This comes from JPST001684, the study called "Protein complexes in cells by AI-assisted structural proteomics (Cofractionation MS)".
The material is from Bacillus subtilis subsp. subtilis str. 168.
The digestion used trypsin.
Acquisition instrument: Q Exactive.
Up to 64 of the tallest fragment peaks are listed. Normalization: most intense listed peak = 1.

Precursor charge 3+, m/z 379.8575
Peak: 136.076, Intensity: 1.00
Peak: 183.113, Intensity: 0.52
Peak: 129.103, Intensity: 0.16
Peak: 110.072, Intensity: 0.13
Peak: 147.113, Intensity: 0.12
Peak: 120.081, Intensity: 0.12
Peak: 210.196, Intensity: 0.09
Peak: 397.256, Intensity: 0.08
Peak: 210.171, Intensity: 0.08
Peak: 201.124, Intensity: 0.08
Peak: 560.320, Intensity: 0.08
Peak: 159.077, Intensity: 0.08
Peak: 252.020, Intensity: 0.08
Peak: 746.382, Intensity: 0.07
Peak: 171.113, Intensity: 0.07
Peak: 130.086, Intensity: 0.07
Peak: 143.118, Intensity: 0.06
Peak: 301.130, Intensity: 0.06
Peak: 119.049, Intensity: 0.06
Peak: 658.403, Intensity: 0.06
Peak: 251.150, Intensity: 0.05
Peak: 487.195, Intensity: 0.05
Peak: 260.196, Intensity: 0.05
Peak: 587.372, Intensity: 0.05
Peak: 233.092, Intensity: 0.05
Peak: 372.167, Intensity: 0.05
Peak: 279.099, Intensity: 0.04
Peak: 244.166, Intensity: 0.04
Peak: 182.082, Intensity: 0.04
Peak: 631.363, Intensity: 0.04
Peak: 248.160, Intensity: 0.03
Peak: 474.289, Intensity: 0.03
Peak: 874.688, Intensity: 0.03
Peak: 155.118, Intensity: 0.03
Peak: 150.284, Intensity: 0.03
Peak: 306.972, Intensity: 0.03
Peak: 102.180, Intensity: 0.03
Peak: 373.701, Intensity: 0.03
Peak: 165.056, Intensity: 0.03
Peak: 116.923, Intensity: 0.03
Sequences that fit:
1) EVYDAYHIK	99%
Calculated monoisotopic mass: 1136.5502 Da; Mass error: +0.4 ppm; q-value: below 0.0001; Source protein: Ribosomal RNA small subunit methyltransferase I (rsmI, P37544)
Matched peaks:
Peak: 136.076, Intensity: 1.00 (Y immonium)
Peak: 183.113, Intensity: 0.52 (n/a)
Peak: 129.103, Intensity: 0.16 (y(1)-H2O)
Peak: 110.072, Intensity: 0.13 (H immonium)
Peak: 147.113, Intensity: 0.12 (y(1))
Peak: 120.081, Intensity: 0.12 (n/a)
Peak: 210.196, Intensity: 0.09 (n/a)
Peak: 397.256, Intensity: 0.08 (y(3))
Peak: 210.171, Intensity: 0.08 (n/a)
Peak: 201.124, Intensity: 0.08 (a(2))
Peak: 560.320, Intensity: 0.08 (y(4))
Peak: 159.077, Intensity: 0.08 (n/a)
Peak: 252.020, Intensity: 0.08 (n/a)
Peak: 746.382, Intensity: 0.07 (y(6))
Peak: 171.113, Intensity: 0.07 (n/a)
Peak: 130.086, Intensity: 0.07 (y(1)-NH3)
Peak: 143.118, Intensity: 0.06 (n/a)
Peak: 301.130, Intensity: 0.06 (internal YH)
Peak: 119.049, Intensity: 0.06 (n/a)
Peak: 658.403, Intensity: 0.06 (n/a)
Peak: 251.150, Intensity: 0.05 (internal HI)
Peak: 487.195, Intensity: 0.05 (internal DAYH)
Peak: 260.196, Intensity: 0.05 (y(2))
Peak: 587.372, Intensity: 0.05 (n/a)
Peak: 233.092, Intensity: 0.05 (n/a)
Peak: 372.167, Intensity: 0.05 (internal AYH)
Peak: 279.099, Intensity: 0.04 (internal YD)
Peak: 244.166, Intensity: 0.04 (n/a)
Peak: 182.082, Intensity: 0.04 (n/a)
Peak: 631.363, Intensity: 0.04 (y(5))
Peak: 248.160, Intensity: 0.03 (n/a)
Peak: 474.289, Intensity: 0.03 (n/a)
Peak: 874.688, Intensity: 0.03 (n/a)
Peak: 155.118, Intensity: 0.03 (n/a)
Peak: 150.284, Intensity: 0.03 (n/a)
Peak: 306.972, Intensity: 0.03 (n/a)
Peak: 102.180, Intensity: 0.03 (n/a)
Peak: 373.701, Intensity: 0.03 (y(6)²⁺)
Peak: 165.056, Intensity: 0.03 (n/a)
Peak: 116.923, Intensity: 0.03 (n/a)